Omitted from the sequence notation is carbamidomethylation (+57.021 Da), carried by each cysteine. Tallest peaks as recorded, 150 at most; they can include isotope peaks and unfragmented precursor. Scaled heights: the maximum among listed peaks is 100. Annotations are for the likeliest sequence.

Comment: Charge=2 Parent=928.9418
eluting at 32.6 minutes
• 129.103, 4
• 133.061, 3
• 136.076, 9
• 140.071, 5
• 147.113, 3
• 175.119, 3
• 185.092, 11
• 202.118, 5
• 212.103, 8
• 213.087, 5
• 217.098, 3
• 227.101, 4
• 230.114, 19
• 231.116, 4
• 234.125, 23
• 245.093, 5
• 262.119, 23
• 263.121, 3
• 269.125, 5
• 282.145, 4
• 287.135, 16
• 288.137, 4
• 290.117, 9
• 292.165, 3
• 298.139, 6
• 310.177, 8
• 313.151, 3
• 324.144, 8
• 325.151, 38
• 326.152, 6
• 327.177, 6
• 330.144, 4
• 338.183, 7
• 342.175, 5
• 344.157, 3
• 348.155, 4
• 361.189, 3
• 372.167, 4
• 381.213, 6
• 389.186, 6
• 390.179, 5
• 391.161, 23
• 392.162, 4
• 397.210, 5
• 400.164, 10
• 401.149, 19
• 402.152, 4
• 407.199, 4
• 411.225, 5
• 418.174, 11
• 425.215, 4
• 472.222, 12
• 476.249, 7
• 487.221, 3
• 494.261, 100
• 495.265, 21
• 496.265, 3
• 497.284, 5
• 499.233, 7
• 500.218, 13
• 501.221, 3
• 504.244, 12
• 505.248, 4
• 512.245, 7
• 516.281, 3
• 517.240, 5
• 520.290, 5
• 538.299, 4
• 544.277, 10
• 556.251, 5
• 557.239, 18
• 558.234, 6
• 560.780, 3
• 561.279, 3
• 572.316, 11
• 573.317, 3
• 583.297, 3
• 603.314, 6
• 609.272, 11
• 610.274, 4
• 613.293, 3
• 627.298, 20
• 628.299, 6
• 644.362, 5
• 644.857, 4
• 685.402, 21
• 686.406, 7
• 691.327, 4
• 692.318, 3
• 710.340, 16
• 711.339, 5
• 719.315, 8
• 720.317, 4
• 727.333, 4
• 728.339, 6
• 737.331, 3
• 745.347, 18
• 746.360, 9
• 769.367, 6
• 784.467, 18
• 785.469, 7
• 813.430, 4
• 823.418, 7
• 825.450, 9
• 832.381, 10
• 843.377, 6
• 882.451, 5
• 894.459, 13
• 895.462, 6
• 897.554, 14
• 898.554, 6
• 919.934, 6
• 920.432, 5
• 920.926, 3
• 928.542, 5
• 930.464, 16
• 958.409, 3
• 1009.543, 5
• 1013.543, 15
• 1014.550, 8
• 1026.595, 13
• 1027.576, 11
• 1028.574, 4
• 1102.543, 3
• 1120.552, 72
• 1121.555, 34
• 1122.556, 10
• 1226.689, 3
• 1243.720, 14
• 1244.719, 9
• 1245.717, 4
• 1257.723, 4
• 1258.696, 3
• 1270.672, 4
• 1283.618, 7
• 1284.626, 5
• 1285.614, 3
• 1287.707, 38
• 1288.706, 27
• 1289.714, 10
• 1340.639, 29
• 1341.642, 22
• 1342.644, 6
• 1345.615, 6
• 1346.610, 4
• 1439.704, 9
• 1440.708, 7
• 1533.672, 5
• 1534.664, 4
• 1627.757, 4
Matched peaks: 147.113 y(1); 310.177 y(2); 397.210 y(3); 494.261 y(4); 710.340 y(6); 823.418 y(7); 894.459 y(8); 1120.552 y(10); 560.780 y(10)^2; 1283.618 y(11); 1340.639 y(12); 1439.704 y(13); 1627.757 y(15); 230.114 b(2); 287.135 b(3); 418.174 b(4); 517.240 b(5); 737.331 b(7); 129.103 y(1)-H2O; 292.165 y(2)-H2O; 476.249 y(4)-H2O; 692.318 y(6)-H2O; 1102.543 y(10)-H2O; 212.103 b(2)-H2O; 213.087 b(2)-NH3; 269.125 b(3)-H2O; 400.164 b(4)-H2O; 401.149 b(4)-NH3; 499.233 b(5)-H2O; 500.218 b(5)-NH3; 556.251 b(6)-H2O; 557.239 b(6)-NH3; 719.315 b(7)-H2O; 1345.615 b(13)-H2O; 202.118 a(2); 390.179 a(4); 919.934 precursor-H2O^2; 185.092 PS internal; 227.101 PE internal; 231.116 MV internal; 288.137 GMV internal; 290.117 TGM internal; 298.139 PEA internal; 330.144 PSY-H2O internal; 348.155 PSY internal; 389.186 TGMV internal; 411.225 PEAL internal; 627.298 PEALTD internal; 136.076 imm. Y; 402.152 b(4)-NH3 M+1; 495.265 y(4) M+1; 496.265 y(4) M+2; 501.221 b(5)-NH3 M+1; 561.279 y(10)^2 M+1; 628.299 PEALTD internal M+1; 711.339 y(6) M+1; 720.317 b(7)-H2O M+1; 895.462 y(8) M+1; 920.432 precursor-H2O^2 M+1; 920.926 precursor-H2O^2 M+2; 1121.555 y(10) M+1; 1122.556 y(10) M+2; 1284.626 y(11) M+1; 1341.642 y(12) M+1; 1342.644 y(12) M+2; 1346.610 b(13)-H2O M+1; 1440.708 y(13) M+1
Peptide call: QTGMVGYPEALTDPSYK
Estimated confidence: 0.99
PTMs: none; Molecular formula: C82H125N19O28S; Mass error: +1.5 ppm; Share of listed intensity explained: 51%; Backbone bonds with an ion: 13 of 16; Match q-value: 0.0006; Protein's organism: Homo sapiens; Observed mass: 1855.869 Da

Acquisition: The sample was prepared from Homo sapiens. Recorded for this sample: strain: HEK293T; material: cell lysate; genotype: overexpression of Flag-tagged CAD; treatment: HSV-1 infection. Enzyme: trypsin. Spectra were acquired by HCD fragmentation; the instrument was Q Exactive.